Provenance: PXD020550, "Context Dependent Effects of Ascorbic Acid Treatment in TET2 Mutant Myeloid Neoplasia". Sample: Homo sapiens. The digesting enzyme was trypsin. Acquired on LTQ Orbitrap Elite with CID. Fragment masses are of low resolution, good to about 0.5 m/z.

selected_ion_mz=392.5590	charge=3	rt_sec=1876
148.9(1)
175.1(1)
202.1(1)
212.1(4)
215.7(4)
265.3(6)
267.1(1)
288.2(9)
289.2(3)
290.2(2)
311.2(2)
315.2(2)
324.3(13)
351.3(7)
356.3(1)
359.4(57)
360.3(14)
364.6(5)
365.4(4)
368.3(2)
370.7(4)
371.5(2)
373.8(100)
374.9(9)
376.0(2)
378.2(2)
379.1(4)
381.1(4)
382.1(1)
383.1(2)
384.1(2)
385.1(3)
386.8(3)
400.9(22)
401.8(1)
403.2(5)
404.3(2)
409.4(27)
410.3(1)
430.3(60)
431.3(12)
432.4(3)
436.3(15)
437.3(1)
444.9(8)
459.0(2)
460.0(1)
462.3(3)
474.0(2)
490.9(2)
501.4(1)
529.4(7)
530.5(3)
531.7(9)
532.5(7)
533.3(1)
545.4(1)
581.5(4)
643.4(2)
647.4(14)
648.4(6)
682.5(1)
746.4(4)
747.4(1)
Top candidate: HLGAGPNVAAIR
Reliability: 99%
Molecular formula: C51H86N18O14
Calculated mass: 1174.6571 Da
Error: -1.6 ppm
Bonds covered: 5 of 11
Protein match: Methylcytosine dioxygenase TET2 (TET2, Q6N021)
Species: Homo sapiens
Observed mass: 1174.655 Da
Stretches of unproven order: H1-G5, P6-N7, I11-R12
Marked peaks: y4(2+) = 215.7, y5(2+) = 265.3, y2 = 288.2, b7(2+) = 324.3, y3 = 359.4, y3 iso1 = 360.3, y7(2+) = 370.7, b8(2+) = 373.8, b9(2+) = 409.4, y4 = 430.3, y4 iso1 = 431.3, b5 = 436.3, b5 iso1 = 437.3, b10(2+) = 444.9, y5 = 529.4, y5 iso1 = 530.5, b7 = 647.4, b7 iso1 = 648.4, b8 = 746.4, b8 iso1 = 747.4